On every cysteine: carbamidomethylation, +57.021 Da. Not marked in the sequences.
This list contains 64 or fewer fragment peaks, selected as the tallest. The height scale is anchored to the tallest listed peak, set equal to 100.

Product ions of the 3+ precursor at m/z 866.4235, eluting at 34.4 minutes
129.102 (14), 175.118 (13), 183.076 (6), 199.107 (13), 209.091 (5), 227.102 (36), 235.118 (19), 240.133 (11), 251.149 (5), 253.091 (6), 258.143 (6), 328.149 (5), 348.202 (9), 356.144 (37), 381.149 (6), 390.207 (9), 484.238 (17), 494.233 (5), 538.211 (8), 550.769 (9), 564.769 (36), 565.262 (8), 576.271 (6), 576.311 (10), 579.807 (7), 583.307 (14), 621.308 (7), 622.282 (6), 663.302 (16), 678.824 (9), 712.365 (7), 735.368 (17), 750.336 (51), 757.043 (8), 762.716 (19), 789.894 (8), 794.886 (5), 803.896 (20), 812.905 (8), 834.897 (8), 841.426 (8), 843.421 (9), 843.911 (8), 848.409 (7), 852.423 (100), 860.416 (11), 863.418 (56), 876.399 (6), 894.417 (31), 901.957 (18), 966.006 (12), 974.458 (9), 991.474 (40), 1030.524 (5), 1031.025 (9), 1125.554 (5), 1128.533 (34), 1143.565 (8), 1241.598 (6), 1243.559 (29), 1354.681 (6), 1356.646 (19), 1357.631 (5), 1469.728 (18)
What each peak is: 175.118 = y1, 390.207 = y3, 576.271 = y5, 663.302 = y6, 750.336 = y7, 863.418 = y8, 1243.559 = y11, 622.282 = y11(2+), 1356.646 = y12, 678.824 = y12(2+), 852.423 = y15(2+), 901.957 = y16(2+), 966.006 = y17(2+), 1030.524 = y18(2+), 1143.565 = y20(2+), 762.716 = y20(3+), 183.076 = b2, 538.211 = b5, 894.417 = b8, 991.474 = b9, 1128.533 = b10, 564.769 = b10(2+), 1241.598 = b11, 621.308 = b11(2+), 1354.681 = b12, 1469.728 = b13, 735.368 = b13(2+), 803.896 = b14(2+), 843.421 = y15-18(2+), 843.911 = y15-17(2+), 876.399 = b8-18, 794.886 = b14-18(2+), 860.416 = p-18(3+), 199.107 = internal EP-28, 209.091 = internal EP-18, 227.102 = internal EP, 235.118 = internal PH, 240.133 = internal EK-18, 251.149 = internal HL, 253.091 = internal DH, 258.143 = internal EK, 348.202 = internal PHL, 356.144 = internal EPE, 381.149 = internal DHQ, 484.238 = internal PEEK, 494.233 = internal IDHQ, 576.311 = internal PHLID, 583.307 = internal PEEKV, 1031.025 = y18(2+)+i
Top hit: (-17.03)-QAEPEEKVPHLIDHQISSGENTR (prob. 99%)
PTMs: cyclisation to pyroglutamate on the N-terminus
Formula: C110H173N33O40
Theoretical neutral mass: 2596.2518 Da
Explained intensity: 88%
Cleavages seen: 18 of 22
Organism: Homo sapiens
Residues the ladder does not order: Q1-A2, P4-E5, G19-E20, N21-T22

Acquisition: Organism of origin: Homo sapiens. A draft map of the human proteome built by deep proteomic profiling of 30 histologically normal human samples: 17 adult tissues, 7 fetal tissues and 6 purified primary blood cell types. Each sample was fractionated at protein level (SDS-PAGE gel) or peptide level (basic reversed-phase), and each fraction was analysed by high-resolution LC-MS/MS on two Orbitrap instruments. Experimental condition: clinical group: histologically normal; time: fetal; material: testis; extract: basic reversed-phase peptide fractionation; method: basic reversed-phase fractionation, LTQ Orbitrap Elite; fraction: 27. Digestion was done with trypsin. These are HCD spectra.